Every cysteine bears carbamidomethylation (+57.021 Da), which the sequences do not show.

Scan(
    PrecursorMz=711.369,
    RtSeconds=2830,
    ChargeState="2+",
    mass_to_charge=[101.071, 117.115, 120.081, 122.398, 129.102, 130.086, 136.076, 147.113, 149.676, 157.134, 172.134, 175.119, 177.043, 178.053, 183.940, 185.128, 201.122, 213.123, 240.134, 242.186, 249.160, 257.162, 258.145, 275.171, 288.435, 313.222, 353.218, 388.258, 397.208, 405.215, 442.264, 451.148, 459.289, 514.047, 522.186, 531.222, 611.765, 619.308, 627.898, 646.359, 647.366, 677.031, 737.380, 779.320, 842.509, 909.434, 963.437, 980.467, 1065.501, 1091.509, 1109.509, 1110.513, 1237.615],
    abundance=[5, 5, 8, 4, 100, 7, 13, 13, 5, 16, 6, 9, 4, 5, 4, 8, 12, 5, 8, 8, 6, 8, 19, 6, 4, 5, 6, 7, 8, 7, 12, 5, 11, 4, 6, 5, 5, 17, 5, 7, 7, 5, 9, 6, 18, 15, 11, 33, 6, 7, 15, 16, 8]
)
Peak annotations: 101.07 is Q immonium, 129.10 is y1-18, 130.09 is y1-17, 136.08 is Y immonium, 147.11 is y1, 157.13 is a2, 185.13 is b2, 257.16 is y2-18, 258.15 is y2-17, 275.17 is y2, 313.22 is b3, 388.26 is y3, 442.26 is b4, 619.31 is y11^2, 737.38 is y6, 909.43 is y8, 963.44 is y9-17, 980.47 is y9, 1091.51 is y10-18, 1109.51 is y10, 1110.51 is y10 isotope, 1237.62 is y11
ID: ALKEAGDYEGLQK
Confidence: 99%
Other candidates: none
Mods: none | Intensity explained: 63% | Bonds covered: 8 of 12 | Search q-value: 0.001 | Termini: one end was not made by the enzyme | Residues whose order the peaks leave open: A1-L2, G6-D7, Y8-G10

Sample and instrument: The sample was digested using trypsin. Fragment spectra were generated by HCD and measured on Q Exactive.